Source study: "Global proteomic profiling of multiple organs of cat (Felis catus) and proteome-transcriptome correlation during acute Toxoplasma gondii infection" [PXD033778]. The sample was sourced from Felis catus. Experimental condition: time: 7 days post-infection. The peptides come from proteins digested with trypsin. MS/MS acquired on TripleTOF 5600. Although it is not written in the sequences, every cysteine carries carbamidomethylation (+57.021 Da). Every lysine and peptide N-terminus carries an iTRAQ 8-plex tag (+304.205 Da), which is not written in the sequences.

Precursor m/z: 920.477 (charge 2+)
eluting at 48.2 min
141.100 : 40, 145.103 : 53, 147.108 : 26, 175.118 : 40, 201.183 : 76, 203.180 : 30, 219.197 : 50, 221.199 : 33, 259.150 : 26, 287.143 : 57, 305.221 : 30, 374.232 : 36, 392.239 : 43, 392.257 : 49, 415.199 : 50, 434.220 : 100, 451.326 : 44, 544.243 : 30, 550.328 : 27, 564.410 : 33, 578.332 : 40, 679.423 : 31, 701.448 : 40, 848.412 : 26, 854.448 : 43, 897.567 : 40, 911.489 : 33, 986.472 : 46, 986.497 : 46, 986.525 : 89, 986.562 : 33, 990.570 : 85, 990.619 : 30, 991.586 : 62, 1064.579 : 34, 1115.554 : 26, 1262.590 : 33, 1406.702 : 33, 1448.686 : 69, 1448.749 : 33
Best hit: SWFEPLVQDMQR
Reliability: near certain, 99%
Mods: only the fixed ones; Calculated monoisotopic mass: 1838.9292 Da; Matched intensity: 29%; Cleavages seen: 7 of 11; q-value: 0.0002; From protein: Apolipoprotein E (NOP53, A0ABI7Y5R7); Location: 483-494; Taxon: Felis catus; Precursor neutral mass: 1838.939 Da; Order not shown by the fragments: P5-L6, V7-D9, M10-Q11
Annotated peaks:
* 175.118 = y1
* 392.239 = b1
* 434.220 = y3
* 550.328 = a2
* 578.332 = b2
* 854.448 = b4
* 986.497 = y8
* 1064.579 = b6
* 1115.554 = y9
* 1406.702 = b9
* 1448.686 = y11